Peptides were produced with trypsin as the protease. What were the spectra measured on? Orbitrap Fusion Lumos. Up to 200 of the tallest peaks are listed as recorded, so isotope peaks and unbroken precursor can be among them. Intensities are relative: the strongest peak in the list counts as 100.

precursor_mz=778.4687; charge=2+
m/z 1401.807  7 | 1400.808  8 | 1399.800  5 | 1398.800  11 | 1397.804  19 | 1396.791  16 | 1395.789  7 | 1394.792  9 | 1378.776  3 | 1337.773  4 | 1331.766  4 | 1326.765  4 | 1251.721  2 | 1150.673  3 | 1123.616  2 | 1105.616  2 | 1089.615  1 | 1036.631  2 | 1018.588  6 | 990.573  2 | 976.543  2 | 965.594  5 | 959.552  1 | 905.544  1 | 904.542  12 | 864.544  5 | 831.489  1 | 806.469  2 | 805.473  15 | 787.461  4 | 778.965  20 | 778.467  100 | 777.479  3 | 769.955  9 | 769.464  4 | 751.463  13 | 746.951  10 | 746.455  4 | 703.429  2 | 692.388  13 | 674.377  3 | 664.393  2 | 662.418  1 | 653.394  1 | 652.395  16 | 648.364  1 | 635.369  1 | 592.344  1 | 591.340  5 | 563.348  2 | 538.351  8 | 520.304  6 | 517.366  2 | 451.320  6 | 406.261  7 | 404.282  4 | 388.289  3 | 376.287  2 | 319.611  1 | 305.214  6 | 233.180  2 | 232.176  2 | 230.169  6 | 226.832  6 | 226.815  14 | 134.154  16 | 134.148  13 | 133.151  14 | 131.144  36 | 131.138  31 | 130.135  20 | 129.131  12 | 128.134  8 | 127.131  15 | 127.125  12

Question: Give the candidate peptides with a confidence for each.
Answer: (+304.21)-TNATIVNSK(+304.21) - 99%

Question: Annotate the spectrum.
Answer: reporter = 127.125, reporter = 127.131, reporter = 128.134, reporter = 129.131, reporter = 130.135, reporter = 131.138, reporter = 131.144, reporter = 133.151, reporter = 134.148, reporter = 134.154, intact tag = 305.214, b(1) = 406.261, y(1) = 451.320, b(2) = 520.304, y(2) = 538.351, a(3) = 563.348, b(3) = 591.340, b(3) M+1 = 592.344, y(3)-NH3 = 635.369, y(3) = 652.395, y(3) M+1 = 653.394, a(4) = 664.393, b(4)-H2O = 674.377, b(4) = 692.388, y(4) = 751.463, prec-H2O(2+) = 769.464, prec-NH3(2+) = 769.955, a(5) = 777.479, prec(2+) = 778.467, prec(2+) M+1 = 778.965, b(5)-H2O = 787.461, b(5) = 805.473, b(5) M+1 = 806.469, y(5) = 864.544, b(6) = 904.542, b(6) M+1 = 905.544, y(6) = 965.594, b(7) = 1018.588, y(7) = 1036.631, b(8) = 1105.616, y(8) = 1150.673